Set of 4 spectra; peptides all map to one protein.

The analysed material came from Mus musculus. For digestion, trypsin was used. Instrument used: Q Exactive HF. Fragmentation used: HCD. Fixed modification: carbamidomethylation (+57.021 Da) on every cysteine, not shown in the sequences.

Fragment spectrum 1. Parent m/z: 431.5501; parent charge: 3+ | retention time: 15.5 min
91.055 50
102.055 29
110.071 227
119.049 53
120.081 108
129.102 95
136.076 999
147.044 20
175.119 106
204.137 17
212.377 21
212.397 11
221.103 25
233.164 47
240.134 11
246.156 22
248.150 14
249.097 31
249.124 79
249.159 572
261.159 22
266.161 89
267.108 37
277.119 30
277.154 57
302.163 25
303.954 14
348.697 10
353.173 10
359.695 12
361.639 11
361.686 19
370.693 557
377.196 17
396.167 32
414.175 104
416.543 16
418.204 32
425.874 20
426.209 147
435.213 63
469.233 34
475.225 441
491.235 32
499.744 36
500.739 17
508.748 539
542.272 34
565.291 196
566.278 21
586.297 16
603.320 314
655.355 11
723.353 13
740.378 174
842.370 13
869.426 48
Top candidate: YIFEHKGNER
Probability: 99%
Marked peaks:
175.119: y1 +R
418.204: y3 +NE
475.225: y4 +G
603.320: y5 +K
302.163: y5²⁺
740.378: y6 +H
370.693: y6²⁺
869.426: y7 +E
435.213: y7²⁺
508.748: y8²⁺ +F
565.291: y9²⁺ +I
377.196: y9³⁺
277.154: b2 +YI
586.297: y5-NH3
723.353: y6-NH3
361.686: y6-H2O²⁺
426.209: y7-H2O²⁺
499.744: y8-H2O²⁺
249.159: a2
425.874: precursor-NH3³⁺
233.164: internal-IF-CO
249.097: internal-EH-H2O
249.124: internal-FE-CO
261.159: internal-IF
266.161: internal-HK
267.108: internal-EH
277.119: internal-FE
396.167: internal-FEH-H2O
414.175: internal-FEH
542.272: internal-FEHK
102.055: imm(E)
110.071: imm(H)
120.081: imm(F)
136.076: imm(Y)

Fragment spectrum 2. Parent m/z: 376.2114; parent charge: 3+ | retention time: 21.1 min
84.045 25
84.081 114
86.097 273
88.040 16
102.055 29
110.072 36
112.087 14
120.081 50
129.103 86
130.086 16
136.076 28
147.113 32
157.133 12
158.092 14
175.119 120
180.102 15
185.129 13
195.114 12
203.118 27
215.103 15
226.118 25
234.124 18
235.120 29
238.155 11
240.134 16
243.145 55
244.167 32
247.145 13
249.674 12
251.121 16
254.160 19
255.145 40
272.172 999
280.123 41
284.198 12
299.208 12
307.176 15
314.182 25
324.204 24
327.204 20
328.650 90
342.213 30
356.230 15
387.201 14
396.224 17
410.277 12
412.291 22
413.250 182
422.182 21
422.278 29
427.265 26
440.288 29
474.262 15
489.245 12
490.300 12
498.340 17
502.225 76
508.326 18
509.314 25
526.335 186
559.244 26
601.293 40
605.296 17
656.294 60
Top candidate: NKVAIVDDPR
Probability: 99%
Marked peaks:
175.119: y1 +R
272.172: y2 +P
387.201: y3 +D
502.225: y4 +D
601.293: y5 +V
243.145: b2 +NK
342.213: b3 +V
413.250: b4 +A
526.335: b5 +I
158.092: y1-NH3
254.160: y2-H2O
255.145: y2-NH3
226.118: b2-NH3
324.204: b3-H2O
396.224: b4-NH3
508.326: b5-H2O
498.340: a5
157.133: internal-AI-CO
185.129: internal-AI
215.103: internal-VD
284.198: internal-VAI
299.208: internal-KVA
412.291: internal-KVAI
84.081: imm(K-NH3)
86.097: imm(L/I)
88.040: imm(D)
112.087: imm(R-NH3)

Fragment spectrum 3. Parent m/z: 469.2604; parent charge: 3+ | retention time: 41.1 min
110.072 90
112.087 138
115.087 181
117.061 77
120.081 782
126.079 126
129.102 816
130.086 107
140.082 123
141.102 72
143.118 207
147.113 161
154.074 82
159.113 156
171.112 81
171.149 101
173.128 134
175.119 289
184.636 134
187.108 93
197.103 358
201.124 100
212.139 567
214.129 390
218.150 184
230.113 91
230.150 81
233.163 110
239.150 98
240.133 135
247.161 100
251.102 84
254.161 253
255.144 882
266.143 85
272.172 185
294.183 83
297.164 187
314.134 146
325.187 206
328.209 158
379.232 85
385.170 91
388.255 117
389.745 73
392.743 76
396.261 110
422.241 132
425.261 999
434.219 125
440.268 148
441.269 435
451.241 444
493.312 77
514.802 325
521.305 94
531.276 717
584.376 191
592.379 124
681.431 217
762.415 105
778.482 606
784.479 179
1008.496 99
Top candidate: TKFTINGLPTDAK
Probability: 99%
Marked peaks:
147.113: y1 +K
218.150: y2 +A
531.276: y5 +PTD
266.143: y5²⁺
230.150: b2 +TK
762.415: b7
129.102: y1-H2O
130.086: y1-NH3
201.124: y2-NH3
212.139: b2-H2O
314.134: internal-PTD
385.170: internal-PTDA
120.081: imm(F)

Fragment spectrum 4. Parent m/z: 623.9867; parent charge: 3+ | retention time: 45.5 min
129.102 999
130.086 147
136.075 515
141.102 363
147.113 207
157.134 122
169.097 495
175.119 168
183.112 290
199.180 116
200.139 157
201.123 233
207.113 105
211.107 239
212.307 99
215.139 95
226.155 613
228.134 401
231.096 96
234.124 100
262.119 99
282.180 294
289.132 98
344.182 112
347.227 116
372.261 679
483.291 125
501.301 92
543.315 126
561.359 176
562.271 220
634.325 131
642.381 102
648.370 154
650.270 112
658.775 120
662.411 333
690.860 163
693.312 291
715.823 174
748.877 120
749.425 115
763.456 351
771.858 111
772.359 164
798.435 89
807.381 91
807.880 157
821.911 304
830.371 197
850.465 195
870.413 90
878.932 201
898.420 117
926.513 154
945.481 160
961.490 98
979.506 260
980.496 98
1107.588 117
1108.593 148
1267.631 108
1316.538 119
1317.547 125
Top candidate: LNFDLCKETTFEPKK
Probability: 99%
Marked peaks:
147.113: y1 +K
372.261: y3 +PK
501.301: y4 +E
648.370: y5 +F
749.425: y6 +T
850.465: y7 +T
979.506: y8 +E
1267.631: y10 +CK
634.325: y10²⁺
690.860: y11²⁺ +L
821.911: y13²⁺ +FD
878.932: y14²⁺ +N
228.134: b2 +LN
129.102: y1-H2O
130.086: y1-NH3
483.291: y4-H2O
961.490: y8-H2O
870.413: y14-NH3²⁺
211.107: b2-NH3
200.139: a2
Probable co-eluting peptide: AKTEIVSTDYTTTLTVK (3+, m/z 624.34): y3 347.227, b5 543.315, y5 561.359, b6 642.381, y6 662.411, y7 763.456, y8 926.513, b9 945.481

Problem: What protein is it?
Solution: Myosin-binding protein C, slow-type (Mybpc1, A0A571BEN1).

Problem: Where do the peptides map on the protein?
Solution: YIFEHKGNER (285-294), LNFDLCKETTFEPKK (656-670), TKFTINGLPTDAK (762-774), NKVAIVDDPR (1052-1061).

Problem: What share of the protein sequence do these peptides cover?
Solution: 48 of 1139 residues covered (4%).